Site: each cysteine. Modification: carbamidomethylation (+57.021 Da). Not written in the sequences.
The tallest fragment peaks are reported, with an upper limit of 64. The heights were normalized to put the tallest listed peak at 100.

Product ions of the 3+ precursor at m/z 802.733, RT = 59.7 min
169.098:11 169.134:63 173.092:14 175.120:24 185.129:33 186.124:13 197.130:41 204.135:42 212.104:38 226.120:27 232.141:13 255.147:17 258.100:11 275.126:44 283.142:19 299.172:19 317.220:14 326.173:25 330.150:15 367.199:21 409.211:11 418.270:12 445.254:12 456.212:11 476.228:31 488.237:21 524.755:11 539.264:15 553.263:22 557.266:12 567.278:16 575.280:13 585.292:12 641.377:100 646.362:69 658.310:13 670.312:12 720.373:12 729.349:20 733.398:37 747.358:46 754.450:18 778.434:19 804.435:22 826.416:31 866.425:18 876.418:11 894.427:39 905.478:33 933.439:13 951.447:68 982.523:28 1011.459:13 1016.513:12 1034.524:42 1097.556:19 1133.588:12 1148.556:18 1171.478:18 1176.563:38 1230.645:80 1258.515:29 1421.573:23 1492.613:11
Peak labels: 169.10: internal-AP, 169.13: internal-PV-CO, 173.09: internal-TA, 186.12: y2-H2O, 197.13: internal-PV, 204.14: y2, 212.10: internal-GPG, 226.12: internal-PGA, 275.13: b2, 283.14: internal-GPGA, 317.22: y3, 326.17: internal-PVE, 330.15: internal-PMT, 367.20: y7(2+), 418.27: y4, 476.23: b10(2+), 488.24: b5, 524.76: b11(2+), 553.26: b12(2+), 557.27: b6-H2O, 575.28: b6, 585.29: internal-PVETAS, 646.36: y6, 658.31: b7-H2O, 729.35: b8-H2O, 733.40: y7, 747.36: b8, 804.44: y8, 866.43: a9, 876.42: b9-H2O, 894.43: b9, 905.48: y9, 933.44: b10-H2O, 951.45: b10, 1016.51: y10-H2O, 1034.52: y10, 1133.59: y11, 1176.56: b13, 1230.65: y12
What it could be:
- HHGGVSTAFGPGAPVETASPMTLGK | very high
Matched intensity: 67%
Organism: Kuenenia stuttgartiensis
Observed mass: 2405.177 Da

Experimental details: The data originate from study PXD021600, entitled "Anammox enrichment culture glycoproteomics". The study's record names Candidatus Kuenenia stuttgartensis and Candidatus Brocadia sapporoensis. Sample conditions: material: enrichment culture biomass. Digestion of the proteins employed trypsin. Measured on Q Exactive (HCD).